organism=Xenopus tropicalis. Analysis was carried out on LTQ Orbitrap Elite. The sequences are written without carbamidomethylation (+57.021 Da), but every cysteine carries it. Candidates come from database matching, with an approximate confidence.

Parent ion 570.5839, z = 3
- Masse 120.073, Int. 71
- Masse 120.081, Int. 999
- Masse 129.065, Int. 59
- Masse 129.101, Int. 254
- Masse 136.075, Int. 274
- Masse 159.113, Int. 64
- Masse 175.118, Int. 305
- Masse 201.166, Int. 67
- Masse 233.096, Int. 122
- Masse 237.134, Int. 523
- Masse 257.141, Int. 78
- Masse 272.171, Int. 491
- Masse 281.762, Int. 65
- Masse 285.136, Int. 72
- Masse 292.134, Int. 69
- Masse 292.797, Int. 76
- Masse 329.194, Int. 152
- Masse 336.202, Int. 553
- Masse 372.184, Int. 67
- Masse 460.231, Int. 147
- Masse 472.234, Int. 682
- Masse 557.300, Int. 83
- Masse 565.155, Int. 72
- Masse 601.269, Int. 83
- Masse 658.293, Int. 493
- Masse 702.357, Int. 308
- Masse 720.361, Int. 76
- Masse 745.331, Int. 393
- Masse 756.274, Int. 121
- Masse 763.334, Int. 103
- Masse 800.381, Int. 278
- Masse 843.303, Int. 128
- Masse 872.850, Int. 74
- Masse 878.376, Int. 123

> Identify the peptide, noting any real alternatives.
1. VHVPEASFSGEMS[Phospho]PR 99%

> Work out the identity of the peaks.
120.081 = F immonium, 175.118 = y1, 237.134 = b2, 272.171 = y2, 336.202 = b3, 472.234 = y4-H3PO4, 601.269 = y5-H3PO4, 658.293 = y6-H3PO4, 702.357 = b7-H2O, 720.361 = b7, 745.331 = y7-H3PO4, 756.274 = y6, 843.303 = y7

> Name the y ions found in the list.
y1, y2, y6 and y7.

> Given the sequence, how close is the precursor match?
The mass error is +1.1 ppm, as the calculated m/z is 570.5833.